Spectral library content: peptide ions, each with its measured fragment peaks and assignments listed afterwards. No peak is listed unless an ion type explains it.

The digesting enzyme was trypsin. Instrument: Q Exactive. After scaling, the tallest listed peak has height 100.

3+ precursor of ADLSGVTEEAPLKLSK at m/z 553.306
130.086 <23> y1-NH3
147.113 <39> y1
159.076 <37> a2
173.128 <18> internal LS-CO
183.113 <6> internal LS-H2O
187.071 <44> b2
201.123 <76> internal LS
203.103 <7> internal TE-CO
229.117 <7> internal DL
231.097 <17> internal TE
234.144 <30> y2
339.238 <27> internal PLK
347.229 <15> y3
558.318 <23> y10^2
679.878 <17> y13^2
685.460 <100> y6
756.497 <65> y7
885.537 <60> y8
1014.584 <39> y9
1115.631 <77> y10
Estimated confidence: firm, 99%